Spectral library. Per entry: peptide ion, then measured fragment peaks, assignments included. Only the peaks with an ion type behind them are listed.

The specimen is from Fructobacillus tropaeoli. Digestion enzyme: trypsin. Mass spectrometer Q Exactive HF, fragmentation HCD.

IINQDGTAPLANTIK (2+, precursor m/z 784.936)
74.061 2 immonium T
84.081 4 immonium K-NH3
86.097 100 immonium L/I
87.056 12 immonium N
88.040 3 immonium D
101.071 4 immonium Q
129.102 4 y1-H2O
130.086 4 y1-NH3
147.113 11 y1
199.180 59 a2
216.098 3 int NT
227.175 27 b2
228.134 6 int IN
243.109 27 int NQ
244.092 2 int QD
260.197 3 y2
274.104 2 int DGT
341.217 14 b3
356.193 3 int INQ
358.135 11 int NQD
361.243 5 y3
415.156 3 int NQDG
469.278 3 b4
475.289 10 y4
497.269 3 int PLANT
546.323 7 y5
756.461 21 y7
827.507 3 y8
How sure: high, 99%

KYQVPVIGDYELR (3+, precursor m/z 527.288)
70.066 48 immonium P
72.081 23 immonium V
84.045 3 immonium E-H2O
84.081 15 immonium K-NH3
86.097 100 immonium L/I
88.040 2 immonium D
101.071 3 immonium Q
102.055 4 immonium E
136.076 16 immonium Y
143.118 3 int IG-CO
158.092 2 y1-NH3
169.133 5 int VP-CO
171.113 3 int IG
175.119 8 y1
197.128 6 int VP
200.139 4 int QV-CO
228.134 3 int QV
271.176 2 y2-NH3
288.203 9 y2
292.129 2 int YQ
417.246 4 y3
420.223 3 b3
491.296 2 a4
502.266 2 b4-NH3
519.292 18 b4
580.309 10 y4
616.349 2 b5
695.337 2 y5
715.414 7 b6
752.356 10 y6
865.436 1 y7
How sure: high, 99%

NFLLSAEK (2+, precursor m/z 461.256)
60.045 5 immonium S
84.045 12 immonium E-H2O
84.081 21 immonium K-NH3
86.097 100 immonium L/I
87.056 13 a1
102.055 12 immonium E
120.081 64 immonium F
129.102 41 y1-H2O
130.086 12 y1-NH3
131.081 3 int SA-CO
147.113 24 y1
159.076 6 int SA
173.128 28 int LS-CO
199.180 10 int LL-CO
201.123 12 int LS
227.175 6 int LL
233.164 6 int FL-CO
234.123 80 a2
245.092 6 b2-NH3
254.150 5 int LSA-H2O
258.144 10 y2-H2O
261.159 4 int FL
262.119 16 b2
272.160 3 int LSA
276.155 9 y2
288.118 3 int SAE
314.207 3 int LLS
347.193 11 y3
358.173 3 b3-NH3
375.202 11 b3
401.202 6 int LSAE
434.224 39 y4
529.299 3 y5-H2O
547.308 40 y5
660.393 26 y6
How sure: high, 99%

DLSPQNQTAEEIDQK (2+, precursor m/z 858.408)
70.066 100 immonium P
84.045 10 immonium E-H2O
84.081 12 immonium K-NH3
86.097 26 immonium L/I
101.071 28 immonium Q
102.055 5 immonium E
129.102 28 y1-H2O
130.086 12 y1-NH3
147.113 32 y1
157.097 9 int SP-CO
185.092 9 int SP
198.124 16 int PQ-CO
201.123 75 a2
226.119 73 int PQ
229.118 71 b2
243.108 7 int QN
257.161 32 y2-H2O
258.144 48 y2-NH3
275.171 69 y2
288.157 3 a3
295.139 11 int SPQ-H2O
298.138 4 b3-H2O
313.151 5 int SPQ
316.149 15 b3
330.126 4 int AEE
340.160 24 int PQN
372.186 4 y3-H2O
373.176 4 y3-NH3
390.198 50 y3
427.190 5 int SPQN
431.178 5 int TAEE
468.219 17 int PQNQ
503.279 18 y4
569.264 3 int PQNQT
632.322 12 y5
692.314 4 y12-NH3++
700.834 8 y12++
761.366 4 y6
832.407 4 y7
How sure: high, 99%